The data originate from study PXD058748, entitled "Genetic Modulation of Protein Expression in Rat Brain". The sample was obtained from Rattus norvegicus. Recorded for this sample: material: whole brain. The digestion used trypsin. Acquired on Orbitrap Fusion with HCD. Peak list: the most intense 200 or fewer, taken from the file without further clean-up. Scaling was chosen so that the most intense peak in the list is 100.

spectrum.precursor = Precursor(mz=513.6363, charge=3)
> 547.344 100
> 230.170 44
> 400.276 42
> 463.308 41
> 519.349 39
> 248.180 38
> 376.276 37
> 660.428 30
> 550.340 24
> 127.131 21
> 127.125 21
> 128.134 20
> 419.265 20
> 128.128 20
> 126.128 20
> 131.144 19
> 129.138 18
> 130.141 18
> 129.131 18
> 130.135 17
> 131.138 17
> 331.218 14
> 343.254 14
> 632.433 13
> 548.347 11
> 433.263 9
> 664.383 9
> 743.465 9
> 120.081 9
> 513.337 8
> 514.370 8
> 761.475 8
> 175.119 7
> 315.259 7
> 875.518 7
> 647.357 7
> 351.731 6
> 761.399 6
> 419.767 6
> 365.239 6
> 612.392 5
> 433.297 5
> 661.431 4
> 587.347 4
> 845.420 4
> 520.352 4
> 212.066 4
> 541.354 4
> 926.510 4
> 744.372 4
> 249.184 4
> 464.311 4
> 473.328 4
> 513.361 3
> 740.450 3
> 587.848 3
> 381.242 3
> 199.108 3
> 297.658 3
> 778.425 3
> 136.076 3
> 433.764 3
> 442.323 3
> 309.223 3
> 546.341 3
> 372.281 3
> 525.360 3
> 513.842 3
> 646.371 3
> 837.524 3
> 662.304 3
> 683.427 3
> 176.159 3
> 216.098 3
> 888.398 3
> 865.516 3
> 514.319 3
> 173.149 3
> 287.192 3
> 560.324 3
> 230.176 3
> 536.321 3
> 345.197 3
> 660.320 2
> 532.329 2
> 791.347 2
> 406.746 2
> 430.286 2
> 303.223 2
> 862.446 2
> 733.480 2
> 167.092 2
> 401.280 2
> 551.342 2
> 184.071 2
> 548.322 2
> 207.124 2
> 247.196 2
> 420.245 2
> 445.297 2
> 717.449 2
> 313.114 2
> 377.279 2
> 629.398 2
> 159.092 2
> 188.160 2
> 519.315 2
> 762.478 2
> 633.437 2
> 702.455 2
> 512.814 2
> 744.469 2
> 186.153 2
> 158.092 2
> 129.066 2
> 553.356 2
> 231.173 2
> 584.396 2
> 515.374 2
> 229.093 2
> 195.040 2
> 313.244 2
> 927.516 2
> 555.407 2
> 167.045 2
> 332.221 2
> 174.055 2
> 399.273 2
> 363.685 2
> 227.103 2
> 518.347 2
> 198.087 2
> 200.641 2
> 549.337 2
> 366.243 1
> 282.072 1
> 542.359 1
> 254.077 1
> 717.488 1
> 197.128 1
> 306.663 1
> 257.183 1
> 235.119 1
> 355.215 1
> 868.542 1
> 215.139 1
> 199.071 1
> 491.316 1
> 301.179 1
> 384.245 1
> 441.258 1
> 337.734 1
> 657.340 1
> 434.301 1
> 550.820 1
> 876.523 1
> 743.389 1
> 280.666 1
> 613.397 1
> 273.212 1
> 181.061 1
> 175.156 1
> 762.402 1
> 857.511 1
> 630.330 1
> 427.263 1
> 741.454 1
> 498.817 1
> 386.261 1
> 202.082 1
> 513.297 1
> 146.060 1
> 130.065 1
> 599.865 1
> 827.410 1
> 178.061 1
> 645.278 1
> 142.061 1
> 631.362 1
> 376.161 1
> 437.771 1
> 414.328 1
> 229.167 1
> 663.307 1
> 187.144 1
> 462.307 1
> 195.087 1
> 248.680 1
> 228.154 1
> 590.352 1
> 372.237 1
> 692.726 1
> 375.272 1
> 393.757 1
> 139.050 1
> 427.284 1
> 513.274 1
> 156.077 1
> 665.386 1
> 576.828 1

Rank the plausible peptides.
#1 (+229.16)-LGFITNNSSK(+229.16) [99%]

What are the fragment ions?
F immonium at 120.081 | tag reporter at 126.128 | tag reporter at 127.125 | tag reporter at 127.131 | tag reporter at 128.128 | tag reporter at 128.134 | tag reporter at 129.131 | tag reporter at 129.138 | tag reporter at 130.135 | tag reporter at 130.141 | tag reporter at 131.138 | tag reporter at 131.144 | NS-H2O internal at 184.071 | IT-CO internal at 187.144 | IT-H2O internal at 197.128 | TN-H2O internal at 198.087 | NS internal at 202.082 | IT internal at 215.139 | TN internal at 216.098 | NN internal at 229.093 | tag ion at 230.170 | tag ion M+1 at 231.173 | a1 at 315.259 | b1 at 343.254 | a2 at 372.281 | y1 at 376.276 | y1 M+1 at 377.279 | b2 at 400.276 | b2 M+1 at 401.280 | y2-H2O at 445.297 | y2 at 463.308 | y2 M+1 at 464.311 | a3 at 519.349 | a3 M+1 at 520.352 | y3-H2O at 532.329 | b3 at 547.344 | b3 M+1 at 548.347 | y3 at 550.340 | y3 M+1 at 551.342 | a4 at 632.433 | a4 M+1 at 633.437 | y4-H2O at 646.371 | y4-NH3 at 647.357 | b4 at 660.428 | b4 M+1 at 661.431 | y4 at 664.383 | y4 M+1 at 665.386 | a5 at 733.480 | b5-H2O at 743.465 | b5-H2O M+1 at 744.469 | y5-NH3 at 761.399 | b5 at 761.475 | y5-NH3 M+1 at 762.402 | b5 M+1 at 762.478 | y5 at 778.425 | b6-H2O at 857.511 | y6-NH3 at 862.446 | b6 at 875.518 | b6 M+1 at 876.523

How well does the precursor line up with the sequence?
The m/z calculates to 513.6363, so the error is +0.1 ppm.

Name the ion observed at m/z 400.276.
The peak at m/z 400.276 is the ion b2, which here means the first 2 residues (LG), charge 1+.